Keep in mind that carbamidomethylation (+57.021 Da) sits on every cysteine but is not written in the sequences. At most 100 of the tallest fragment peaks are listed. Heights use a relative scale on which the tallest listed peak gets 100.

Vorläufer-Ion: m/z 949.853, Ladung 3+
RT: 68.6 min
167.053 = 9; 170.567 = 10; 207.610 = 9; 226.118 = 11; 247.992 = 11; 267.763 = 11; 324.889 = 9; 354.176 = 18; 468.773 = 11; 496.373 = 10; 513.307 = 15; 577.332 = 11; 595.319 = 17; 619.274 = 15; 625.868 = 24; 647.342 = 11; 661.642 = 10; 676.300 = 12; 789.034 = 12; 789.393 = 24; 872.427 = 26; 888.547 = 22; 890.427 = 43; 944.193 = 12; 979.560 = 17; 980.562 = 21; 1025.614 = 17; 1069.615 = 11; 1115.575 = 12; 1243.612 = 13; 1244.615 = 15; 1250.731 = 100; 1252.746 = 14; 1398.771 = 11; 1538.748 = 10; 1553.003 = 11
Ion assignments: 226.118 is int(PQ), 354.176 is int(PQQ), 513.307 is y9²⁺, 577.332 is y10²⁺, 595.319 is int(PQQIQ), 619.274 is b5, 625.868 is y11²⁺, 676.300 is b6, 789.393 is b7, 872.427 is b8-H2O, 888.547 is y8, 890.427 is b8, 944.193 is p-NH3³⁺, 979.560 is y17²⁺, 1025.614 is y9, 1243.612 is b11, 1244.615 is b11 M+1, 1250.731 is y11
Interpretation: [Gln->pyro-Glu]-QLEQHGLTPQQIQIPQHTTLAIITR 0.90
Modified residues: cyclisation to pyroglutamate on the N-terminus | Monoisotopic mass: 2846.5403 Da | Measured neutral mass: 2846.537 Da

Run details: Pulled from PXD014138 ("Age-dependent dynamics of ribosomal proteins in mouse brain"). The sample was taken from Mus musculus. Recorded for this sample: strain: CD-1 IGS. enzyme=trypsin. Acquisition was done on Orbitrap Fusion.